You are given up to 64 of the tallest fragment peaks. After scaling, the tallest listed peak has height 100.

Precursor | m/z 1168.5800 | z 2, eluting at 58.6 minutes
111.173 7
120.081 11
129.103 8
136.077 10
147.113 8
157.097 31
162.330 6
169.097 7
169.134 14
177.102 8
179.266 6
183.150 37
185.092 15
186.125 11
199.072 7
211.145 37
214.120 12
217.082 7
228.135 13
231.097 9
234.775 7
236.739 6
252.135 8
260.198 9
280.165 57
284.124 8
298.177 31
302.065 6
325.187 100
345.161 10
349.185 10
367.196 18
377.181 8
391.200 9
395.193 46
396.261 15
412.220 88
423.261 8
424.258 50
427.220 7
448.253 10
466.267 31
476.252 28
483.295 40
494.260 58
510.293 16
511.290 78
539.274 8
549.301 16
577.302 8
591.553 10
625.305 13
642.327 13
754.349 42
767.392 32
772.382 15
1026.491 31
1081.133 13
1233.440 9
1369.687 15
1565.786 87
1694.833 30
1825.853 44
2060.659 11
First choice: SPLNVMEPVTELMQEQSYLK
Estimated probability: 99%
Mods: none; Elemental formula: C102H166N24O34S2; Calculated mass: 2335.1440 Da; Precursor mass error: +0.6 ppm; Organism: Homo sapiens
Peak labels: int(PLN) (325.187) | b4 (412.220) | y13 (1565.786) | b5 (511.290) | b5-NH3 (494.260) | b3-H2O (280.165) | int(PLNV) (424.258) | b4-NH3 (395.193) | y15 (1825.853) | b7-NH3 (754.349) | a5 (483.295) | int(PL-CO) (183.150) | int(PL) (211.145) | y6 (767.392) | b3 (298.177) | y8 (1026.491) | a2 (157.097) | y14 (1694.833) | y4 (510.293) | y11 (1369.687) | b2 (185.092) | b6-NH3 (625.305) | int(LN) (228.135) | b6 (642.327) | int(NV) (214.120) | int(NV-CO) (186.125) | imm(Y) (136.077) | int(NVM) (345.161) | int(TE) (231.097) | y2 (260.198) | y1 (147.113) | y3 (423.261) | y1-H2O (129.103) | int(EPVT) (427.220)

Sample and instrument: Sample origin: Homo sapiens. The experiment used HCD for fragmentation.